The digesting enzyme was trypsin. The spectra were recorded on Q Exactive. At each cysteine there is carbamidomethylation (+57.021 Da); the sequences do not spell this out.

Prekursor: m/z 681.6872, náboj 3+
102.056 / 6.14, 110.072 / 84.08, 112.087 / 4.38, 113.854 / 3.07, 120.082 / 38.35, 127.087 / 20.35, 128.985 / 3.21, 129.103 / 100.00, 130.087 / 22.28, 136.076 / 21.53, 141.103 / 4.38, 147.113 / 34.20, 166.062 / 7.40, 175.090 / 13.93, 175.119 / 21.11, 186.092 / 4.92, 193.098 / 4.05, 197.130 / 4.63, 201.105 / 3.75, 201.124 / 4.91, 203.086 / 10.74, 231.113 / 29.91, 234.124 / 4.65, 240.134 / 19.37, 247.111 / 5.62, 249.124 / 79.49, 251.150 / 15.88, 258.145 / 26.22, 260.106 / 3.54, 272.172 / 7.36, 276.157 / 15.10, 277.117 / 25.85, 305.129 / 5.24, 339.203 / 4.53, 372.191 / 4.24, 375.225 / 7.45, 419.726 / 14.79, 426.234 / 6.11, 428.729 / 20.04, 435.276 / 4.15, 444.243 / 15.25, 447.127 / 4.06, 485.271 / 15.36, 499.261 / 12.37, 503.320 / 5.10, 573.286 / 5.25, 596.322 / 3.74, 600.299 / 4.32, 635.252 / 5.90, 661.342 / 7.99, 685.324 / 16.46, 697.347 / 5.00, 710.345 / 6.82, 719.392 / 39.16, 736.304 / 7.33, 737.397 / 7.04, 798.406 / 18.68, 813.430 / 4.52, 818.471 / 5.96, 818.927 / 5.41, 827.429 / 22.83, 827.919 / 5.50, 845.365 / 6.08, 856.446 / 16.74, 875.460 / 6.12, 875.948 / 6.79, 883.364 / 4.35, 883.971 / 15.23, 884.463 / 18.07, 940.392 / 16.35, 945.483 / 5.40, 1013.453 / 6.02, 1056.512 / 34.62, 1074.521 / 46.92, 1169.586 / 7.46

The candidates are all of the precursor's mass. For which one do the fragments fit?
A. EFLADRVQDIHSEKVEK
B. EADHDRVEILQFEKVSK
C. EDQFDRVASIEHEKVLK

It is A, EFLADRVQDIHSEKVEK.

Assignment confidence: 99%
Peak assignments:
147.113 → y1
276.157 → y2
375.225 → y3
503.320 → y4
719.392 → y6
856.446 → y7
428.729 → y7++
485.271 → y8++
827.429 → y14++
883.971 → y15++
277.117 → b2
1074.521 → b9
884.463 → b15++
129.103 → y1-H2O
130.087 → y1-NH3
258.145 → y2-H2O
419.726 → y7-H2O++
818.927 → y14-NH3++
372.191 → b3-H2O
813.430 → b7-H2O
1056.512 → b9-H2O
1169.586 → b10-H2O
697.347 → b12-H2O++
875.460 → b15-H2O++
875.948 → b15-NH3++
102.056 → a1
249.124 → a2
251.150 → internal IH
444.243 → internal SEKV
499.261 → internal DRVQ
110.072 → Imm-H
112.087 → Imm-R-NH3
120.082 → Imm-F